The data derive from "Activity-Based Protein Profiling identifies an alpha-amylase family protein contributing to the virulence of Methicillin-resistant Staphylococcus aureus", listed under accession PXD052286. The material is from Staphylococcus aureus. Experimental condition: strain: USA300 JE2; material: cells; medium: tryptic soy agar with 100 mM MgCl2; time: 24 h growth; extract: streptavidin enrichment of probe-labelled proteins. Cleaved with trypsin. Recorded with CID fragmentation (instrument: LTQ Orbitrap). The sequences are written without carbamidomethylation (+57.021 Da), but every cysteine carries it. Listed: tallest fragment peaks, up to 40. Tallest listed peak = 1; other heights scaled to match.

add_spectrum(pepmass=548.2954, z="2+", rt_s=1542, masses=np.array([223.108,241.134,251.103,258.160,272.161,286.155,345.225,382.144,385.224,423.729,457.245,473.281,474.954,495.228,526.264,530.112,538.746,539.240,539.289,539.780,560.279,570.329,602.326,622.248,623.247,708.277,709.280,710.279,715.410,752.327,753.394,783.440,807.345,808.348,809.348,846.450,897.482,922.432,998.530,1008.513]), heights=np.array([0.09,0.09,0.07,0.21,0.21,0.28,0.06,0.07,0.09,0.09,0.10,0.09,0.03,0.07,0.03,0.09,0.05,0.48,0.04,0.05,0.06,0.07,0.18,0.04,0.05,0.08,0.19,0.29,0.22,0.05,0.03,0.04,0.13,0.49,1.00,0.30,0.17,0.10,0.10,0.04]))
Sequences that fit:
#1 PTNNVIYFK: 90%
Chemical formula: C52H78N12O14 | Matched intensity: 10% | Backbone bonds with an ion: 5 of 8 | From protein: Putative phosphoesterase SAV1015 (SAV1015, Q99V77) | Position in protein: 77-85 | Observed mass: 1094.576 Da | Residues the ladder does not order: N4-V5, Y7-K9
Fragment ions:
- y3, 457.25
- y4, 570.33
- y6, 783.44
- y7, 897.48
- y8, 998.53
- b5, 526.26
- precursor-H2O^2+, 539.29
- precursor-NH3^2+, 539.78